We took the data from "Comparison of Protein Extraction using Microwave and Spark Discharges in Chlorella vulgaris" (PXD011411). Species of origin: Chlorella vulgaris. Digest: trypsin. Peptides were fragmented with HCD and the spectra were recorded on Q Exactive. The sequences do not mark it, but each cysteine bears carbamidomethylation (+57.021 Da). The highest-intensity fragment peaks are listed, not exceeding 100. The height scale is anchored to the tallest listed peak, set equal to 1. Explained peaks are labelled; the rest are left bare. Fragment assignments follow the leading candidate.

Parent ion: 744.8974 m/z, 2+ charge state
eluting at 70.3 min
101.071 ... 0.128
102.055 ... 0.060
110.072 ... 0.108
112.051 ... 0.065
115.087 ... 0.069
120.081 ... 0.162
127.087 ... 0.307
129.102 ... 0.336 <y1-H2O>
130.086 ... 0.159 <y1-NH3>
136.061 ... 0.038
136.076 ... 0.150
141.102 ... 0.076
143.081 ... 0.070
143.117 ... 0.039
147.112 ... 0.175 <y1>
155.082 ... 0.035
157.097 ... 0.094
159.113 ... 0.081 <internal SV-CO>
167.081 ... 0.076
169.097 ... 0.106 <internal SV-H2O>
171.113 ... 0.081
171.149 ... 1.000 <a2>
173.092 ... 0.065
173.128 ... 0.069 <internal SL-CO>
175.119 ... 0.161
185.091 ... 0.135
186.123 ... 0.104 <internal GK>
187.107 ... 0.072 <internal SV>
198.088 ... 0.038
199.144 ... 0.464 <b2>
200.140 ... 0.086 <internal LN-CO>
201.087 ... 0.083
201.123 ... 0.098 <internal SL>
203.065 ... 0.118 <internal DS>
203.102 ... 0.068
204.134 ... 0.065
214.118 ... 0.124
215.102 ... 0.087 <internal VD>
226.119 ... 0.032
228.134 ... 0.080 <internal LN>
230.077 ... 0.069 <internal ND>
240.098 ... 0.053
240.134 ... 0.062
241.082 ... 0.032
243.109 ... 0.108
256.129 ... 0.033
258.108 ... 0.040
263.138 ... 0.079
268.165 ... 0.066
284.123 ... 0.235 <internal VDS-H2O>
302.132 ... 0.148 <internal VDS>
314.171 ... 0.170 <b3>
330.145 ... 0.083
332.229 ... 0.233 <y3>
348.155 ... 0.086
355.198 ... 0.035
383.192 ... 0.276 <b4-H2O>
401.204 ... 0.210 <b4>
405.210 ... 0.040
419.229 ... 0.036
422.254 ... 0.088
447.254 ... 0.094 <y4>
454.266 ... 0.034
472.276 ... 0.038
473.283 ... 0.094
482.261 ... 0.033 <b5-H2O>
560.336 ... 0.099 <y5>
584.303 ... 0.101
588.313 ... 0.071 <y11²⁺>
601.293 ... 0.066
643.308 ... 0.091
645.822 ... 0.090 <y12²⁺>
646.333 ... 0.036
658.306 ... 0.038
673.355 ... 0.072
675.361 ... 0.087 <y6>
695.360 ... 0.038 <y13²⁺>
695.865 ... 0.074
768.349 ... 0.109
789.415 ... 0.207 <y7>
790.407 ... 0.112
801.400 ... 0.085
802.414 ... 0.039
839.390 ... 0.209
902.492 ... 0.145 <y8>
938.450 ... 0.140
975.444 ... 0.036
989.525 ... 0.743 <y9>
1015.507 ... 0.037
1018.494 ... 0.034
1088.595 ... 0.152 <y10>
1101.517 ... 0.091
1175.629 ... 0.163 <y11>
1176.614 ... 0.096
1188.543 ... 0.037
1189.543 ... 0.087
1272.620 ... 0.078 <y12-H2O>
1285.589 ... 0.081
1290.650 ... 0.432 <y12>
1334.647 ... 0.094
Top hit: VVDSVSLNDLDGKK (0.98)
Modifications: none | Molecular formula: C63H109N17O24 | Monoisotopic mass: 1487.7831 Da | Cleavages seen: 12 of 13 | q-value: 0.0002